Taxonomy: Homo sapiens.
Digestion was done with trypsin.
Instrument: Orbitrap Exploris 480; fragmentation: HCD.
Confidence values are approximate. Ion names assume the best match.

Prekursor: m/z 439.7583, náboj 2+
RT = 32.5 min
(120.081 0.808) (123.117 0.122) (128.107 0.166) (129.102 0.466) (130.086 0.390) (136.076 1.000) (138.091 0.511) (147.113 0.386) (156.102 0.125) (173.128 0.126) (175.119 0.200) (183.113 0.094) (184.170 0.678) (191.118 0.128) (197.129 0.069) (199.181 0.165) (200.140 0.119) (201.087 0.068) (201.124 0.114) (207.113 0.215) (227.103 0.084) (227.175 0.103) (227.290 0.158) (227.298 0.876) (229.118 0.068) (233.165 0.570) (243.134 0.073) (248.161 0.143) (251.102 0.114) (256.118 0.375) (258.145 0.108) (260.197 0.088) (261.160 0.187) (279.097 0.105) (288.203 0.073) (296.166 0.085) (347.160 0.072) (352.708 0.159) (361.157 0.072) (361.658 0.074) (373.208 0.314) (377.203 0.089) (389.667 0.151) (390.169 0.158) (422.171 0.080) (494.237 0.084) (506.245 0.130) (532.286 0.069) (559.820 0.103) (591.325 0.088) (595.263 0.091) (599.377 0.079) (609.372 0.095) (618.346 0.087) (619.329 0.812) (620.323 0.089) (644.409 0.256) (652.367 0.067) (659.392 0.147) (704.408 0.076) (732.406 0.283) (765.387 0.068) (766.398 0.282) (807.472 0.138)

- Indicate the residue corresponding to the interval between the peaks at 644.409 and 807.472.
  The spacing comes out at 163.063. That corresponds to tyrosine (Y), residue mass 163.063.

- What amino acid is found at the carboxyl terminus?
  The residue is lysine (K).

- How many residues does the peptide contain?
  Peptide length = 7 residues.

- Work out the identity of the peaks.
  147.11 is y1+ +K; 260.20 is y2+ +I; 644.41 is y5+ +DRL; 807.47 is y6+ +Y; 619.33 is b5+; 732.41 is b6+ +I; 129.10 is y1-H2O+; 130.09 is y1-NH3+; 207.11 is a2+; 591.33 is a5+; 704.41 is a6+; 136.08 is imm Y

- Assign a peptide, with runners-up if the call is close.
  AYDRLIK (0.85); or AYEVRIK (0.10)
Different peptides fit this precursor.

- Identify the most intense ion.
  That's imm Y at m/z 136.076, in other words the immonium ion of tyrosine.